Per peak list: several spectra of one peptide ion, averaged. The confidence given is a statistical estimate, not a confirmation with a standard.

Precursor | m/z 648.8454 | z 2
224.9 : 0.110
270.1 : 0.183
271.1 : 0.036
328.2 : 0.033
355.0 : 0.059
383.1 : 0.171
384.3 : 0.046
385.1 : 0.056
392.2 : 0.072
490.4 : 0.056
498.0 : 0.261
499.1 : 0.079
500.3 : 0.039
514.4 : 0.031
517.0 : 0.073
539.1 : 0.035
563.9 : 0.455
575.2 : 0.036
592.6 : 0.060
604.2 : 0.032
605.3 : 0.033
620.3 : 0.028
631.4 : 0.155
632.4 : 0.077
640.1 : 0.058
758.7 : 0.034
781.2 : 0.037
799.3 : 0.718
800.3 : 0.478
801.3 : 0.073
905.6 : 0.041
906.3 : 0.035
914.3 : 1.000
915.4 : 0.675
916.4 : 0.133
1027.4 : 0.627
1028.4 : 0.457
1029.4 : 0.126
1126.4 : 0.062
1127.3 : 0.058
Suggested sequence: GLVIDPYFSGTK
Match confidence: 99%
Competing matches: nothing close
Modified residues: none | Intensity explained: 79% | Bond coverage: 7 of 11 | Protein match: Glycerol kinase (glpK, P0A6F3) | Protein's organism: Escherichia coli | Residues whose order the peaks leave open: P6-Y7, S9-K12
Labelled peaks:
270.1	b3+
383.1	b4+
384.3	b4+ 13C
392.2	y4+
498.0	b5+
499.1	b5+ 13C
514.4	y9++
539.1	y5+
563.9	y10++
620.3	y11++
781.2	y7-H2O+
799.3	y7+
800.3	y7+ 13C
914.3	y8+
915.4	y8+ 13C
1027.4	y9+
1028.4	y9+ 13C
1126.4	y10+

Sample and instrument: Taxonomy: Escherichia coli. Fragmentation method: CID. The fragment scans are low resolution (about ±0.5 m/z).